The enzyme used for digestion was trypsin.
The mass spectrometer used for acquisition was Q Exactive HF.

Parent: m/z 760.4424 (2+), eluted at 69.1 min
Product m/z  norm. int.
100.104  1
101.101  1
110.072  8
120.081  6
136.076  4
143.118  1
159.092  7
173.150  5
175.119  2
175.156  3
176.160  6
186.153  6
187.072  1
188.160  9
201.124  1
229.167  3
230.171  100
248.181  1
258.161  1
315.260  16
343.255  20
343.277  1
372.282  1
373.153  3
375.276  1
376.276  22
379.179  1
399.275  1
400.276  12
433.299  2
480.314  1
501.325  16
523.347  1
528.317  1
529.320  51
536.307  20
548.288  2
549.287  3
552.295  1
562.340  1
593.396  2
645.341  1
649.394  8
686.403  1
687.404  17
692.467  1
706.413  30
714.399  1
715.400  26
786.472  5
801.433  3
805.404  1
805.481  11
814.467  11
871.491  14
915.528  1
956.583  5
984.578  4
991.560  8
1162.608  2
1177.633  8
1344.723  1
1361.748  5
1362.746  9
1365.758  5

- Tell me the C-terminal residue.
  K = lysine.

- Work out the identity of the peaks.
  imm. W (159.092), internal GE (187.072), intact tag (230.171), a1+ (315.260), b1+ (343.255), a2+ (372.282), internal GEW (373.153), y1+ (376.276), b2+ (400.276), a3+ (501.325), b3+ (529.320), y2+ (536.307), y7-NH3++ (552.295), y3+ (649.394), a4+ (687.404), y4+ (706.413), b4+ (715.400), a5+ (786.472), y5+ (805.481), b5+ (814.467), b6+ (871.491), a7+ (956.583), b7+ (984.578), y6+ (991.560), y8+ (1177.633)

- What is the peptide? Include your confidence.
  [+229.1629]-LGEWVGLC[+57.0215]K[+229.1629] (very high)